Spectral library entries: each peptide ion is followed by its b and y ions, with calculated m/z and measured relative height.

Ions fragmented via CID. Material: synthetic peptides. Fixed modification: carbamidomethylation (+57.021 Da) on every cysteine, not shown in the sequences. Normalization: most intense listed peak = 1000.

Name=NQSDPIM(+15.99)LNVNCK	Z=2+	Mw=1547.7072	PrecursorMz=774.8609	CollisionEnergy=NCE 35
mass_to_charge=1402.609 | h=30 | ann=b(12);
mass_to_charge=1306.613 | h=440 | ann=y(11);
mass_to_charge=1242.578 | h=60 | ann=b(11);
mass_to_charge=1219.581 | h=240 | ann=y(10);
mass_to_charge=1128.535 | h=150 | ann=b(10);
mass_to_charge=1104.554 | h=1000 | ann=y(9);
mass_to_charge=1029.467 | h=60 | ann=b(9);
mass_to_charge=1007.501 | h=30 | ann=y(8);
mass_to_charge=915.424 | h=150 | ann=b(8);
mass_to_charge=894.417 | h=250 | ann=y(7);
mass_to_charge=802.340 | h=80 | ann=b(7);
mass_to_charge=747.382 | h=210 | ann=y(6);
mass_to_charge=717.839 | h=70 | ann=y(12)++;
mass_to_charge=655.305 | h=120 | ann=b(6);
mass_to_charge=653.810 | h=50 | ann=y(11)++;
mass_to_charge=634.298 | h=290 | ann=y(5);
mass_to_charge=610.294 | h=30 | ann=y(10)++;
mass_to_charge=552.781 | h=110 | ann=y(9)++;
mass_to_charge=520.255 | h=110 | ann=y(4);
mass_to_charge=445.168 | h=230 | ann=b(4);
mass_to_charge=421.186 | h=190 | ann=y(3);
mass_to_charge=330.141 | h=40 | ann=b(3);
mass_to_charge=307.143 | h=60 | ann=y(2);
mass_to_charge=243.109 | h=100 | ann=b(2)
//

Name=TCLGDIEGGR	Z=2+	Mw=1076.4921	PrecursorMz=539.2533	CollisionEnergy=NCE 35
mass_to_charge=816.421 | h=1000 | ann=y(8);
mass_to_charge=789.345 | h=70 | ann=b(7);
mass_to_charge=703.337 | h=680 | ann=y(7);
mass_to_charge=660.302 | h=70 | ann=b(6);
mass_to_charge=646.315 | h=90 | ann=y(6);
mass_to_charge=547.218 | h=40 | ann=b(5);
mass_to_charge=531.289 | h=160 | ann=y(5);
mass_to_charge=488.729 | h=90 | ann=y(9)++;
mass_to_charge=432.191 | h=30 | ann=b(4);
mass_to_charge=418.204 | h=150 | ann=y(4);
mass_to_charge=375.170 | h=190 | ann=b(3);
mass_to_charge=289.162 | h=110 | ann=y(3);
mass_to_charge=262.086 | h=420 | ann=b(2)
//

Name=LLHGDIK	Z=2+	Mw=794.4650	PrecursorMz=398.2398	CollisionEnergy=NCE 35
mass_to_charge=682.388 | h=40 | ann=y(6);
mass_to_charge=649.367 | h=90 | ann=b(6);
mass_to_charge=569.304 | h=640 | ann=y(5);
mass_to_charge=536.283 | h=1000 | ann=b(5);
mass_to_charge=432.245 | h=130 | ann=y(4);
mass_to_charge=375.224 | h=40 | ann=y(3);
mass_to_charge=364.234 | h=110 | ann=b(3);
mass_to_charge=341.698 | h=150 | ann=y(6)++;
mass_to_charge=325.187 | h=20 | ann=b(6)++;
mass_to_charge=285.156 | h=610 | ann=y(5)++;
mass_to_charge=260.197 | h=820 | ann=y(2);
mass_to_charge=227.175 | h=120 | ann=b(2);
mass_to_charge=147.113 | h=60 | ann=y(1)
//

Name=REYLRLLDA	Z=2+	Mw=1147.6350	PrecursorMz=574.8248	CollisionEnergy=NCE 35
mass_to_charge=992.541 | h=30 | ann=y(8);
mass_to_charge=863.499 | h=30 | ann=y(7);
mass_to_charge=700.435 | h=10 | ann=y(6);
mass_to_charge=562.298 | h=20 | ann=b(4);
mass_to_charge=530.301 | h=1000 | ann=b(8)++;
mass_to_charge=472.787 | h=60 | ann=b(7)++;
mass_to_charge=416.245 | h=10 | ann=b(6)++;
mass_to_charge=359.703 | h=50 | ann=b(5)++;
mass_to_charge=286.151 | h=10 | ann=b(2)
//

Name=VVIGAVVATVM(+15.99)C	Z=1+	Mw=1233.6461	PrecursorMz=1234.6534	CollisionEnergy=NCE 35
mass_to_charge=1056.612 | h=1000 | ann=b(11);
mass_to_charge=1036.517 | h=208 | ann=y(10);
mass_to_charge=923.432 | h=208 | ann=y(9);
mass_to_charge=909.577 | h=542 | ann=b(10);
mass_to_charge=810.508 | h=458 | ann=b(9);
mass_to_charge=795.374 | h=83 | ann=y(7);
mass_to_charge=709.461 | h=667 | ann=b(8);
mass_to_charge=696.305 | h=333 | ann=y(6);
mass_to_charge=638.424 | h=667 | ann=b(7);
mass_to_charge=597.237 | h=250 | ann=y(5);
mass_to_charge=539.355 | h=333 | ann=b(6);
mass_to_charge=526.200 | h=42 | ann=y(4);
mass_to_charge=440.287 | h=125 | ann=b(5)
//

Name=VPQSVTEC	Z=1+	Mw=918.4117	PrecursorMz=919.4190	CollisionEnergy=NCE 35
mass_to_charge=820.351 | h=630 | ann=y(7);
mass_to_charge=741.378 | h=1000 | ann=b(7);
mass_to_charge=723.298 | h=990 | ann=y(6);
mass_to_charge=612.335 | h=410 | ann=b(6);
mass_to_charge=595.239 | h=140 | ann=y(5);
mass_to_charge=511.287 | h=710 | ann=b(5);
mass_to_charge=508.207 | h=60 | ann=y(4);
mass_to_charge=412.219 | h=320 | ann=b(4);
mass_to_charge=409.139 | h=130 | ann=y(3);
mass_to_charge=325.187 | h=120 | ann=b(3);
mass_to_charge=308.091 | h=20 | ann=y(2)
//

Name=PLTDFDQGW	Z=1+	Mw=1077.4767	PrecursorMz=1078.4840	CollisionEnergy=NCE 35
mass_to_charge=981.431 | h=30 | ann=y(8);
mass_to_charge=874.394 | h=410 | ann=b(8);
mass_to_charge=868.347 | h=150 | ann=y(7);
mass_to_charge=817.373 | h=390 | ann=b(7);
mass_to_charge=767.299 | h=50 | ann=y(6);
mass_to_charge=689.314 | h=1000 | ann=b(6);
mass_to_charge=652.273 | h=120 | ann=y(5);
mass_to_charge=574.287 | h=240 | ann=b(5);
mass_to_charge=505.204 | h=30 | ann=y(4);
mass_to_charge=427.219 | h=310 | ann=b(4);
mass_to_charge=390.177 | h=20 | ann=y(3);
mass_to_charge=312.192 | h=30 | ann=b(3)
//

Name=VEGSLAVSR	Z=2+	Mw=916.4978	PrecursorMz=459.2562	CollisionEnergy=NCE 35
mass_to_charge=818.437 | h=70 | ann=y(8);
mass_to_charge=689.394 | h=1000 | ann=y(7);
mass_to_charge=656.361 | h=40 | ann=b(7);
mass_to_charge=632.373 | h=50 | ann=y(6);
mass_to_charge=557.293 | h=40 | ann=b(6);
mass_to_charge=545.341 | h=130 | ann=y(5);
mass_to_charge=486.256 | h=70 | ann=b(5);
mass_to_charge=432.257 | h=250 | ann=y(4);
mass_to_charge=409.722 | h=20 | ann=y(8)++;
mass_to_charge=373.172 | h=40 | ann=b(4);
mass_to_charge=361.219 | h=120 | ann=y(3);
mass_to_charge=286.140 | h=40 | ann=b(3);
mass_to_charge=262.151 | h=100 | ann=y(2);
mass_to_charge=229.118 | h=330 | ann=b(2)
//